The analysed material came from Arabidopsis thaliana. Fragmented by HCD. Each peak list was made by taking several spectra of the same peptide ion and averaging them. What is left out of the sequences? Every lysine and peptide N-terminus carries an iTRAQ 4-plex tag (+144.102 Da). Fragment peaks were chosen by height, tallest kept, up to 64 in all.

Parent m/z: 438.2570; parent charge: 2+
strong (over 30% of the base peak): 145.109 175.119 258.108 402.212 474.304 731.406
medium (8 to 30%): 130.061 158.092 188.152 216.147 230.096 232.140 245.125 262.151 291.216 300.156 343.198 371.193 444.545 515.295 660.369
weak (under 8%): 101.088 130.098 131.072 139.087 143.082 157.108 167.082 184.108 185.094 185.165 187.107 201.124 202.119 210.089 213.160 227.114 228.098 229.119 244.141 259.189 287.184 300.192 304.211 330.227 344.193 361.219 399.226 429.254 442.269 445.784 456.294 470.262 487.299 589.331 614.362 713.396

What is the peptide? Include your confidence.
AADLVSR
P(correct): 0.99

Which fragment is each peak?
mz,ion
175.119,y1
262.151,y2
361.219,y3
474.304,y4
589.331,y5
660.369,y6
216.147,b1
287.184,b2
402.212,b3
515.295,b4
614.362,b5
157.108,y1-18
158.092,y1-17
244.141,y2-18
245.125,y2-17
344.193,y3-17
456.294,y4-18
188.152,a1
259.189,a2
487.299,a4
429.254,parent-18(2+)
185.165,internal LV-28
187.107,internal VS
201.124,internal DL-28
213.160,internal LV
229.119,internal DL
300.156,internal ADL
300.192,internal LVS
399.226,internal ADLV
145.109,intact tag

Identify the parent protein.
Small ribosomal subunit protein uS2c (rps2, P56797), residues 80 to 86.

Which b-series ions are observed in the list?
b1, b2, b3, b4 and b5.

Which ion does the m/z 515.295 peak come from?
The peak at m/z 515.295 is b4: the first 4 residues (AADL), charge 1+.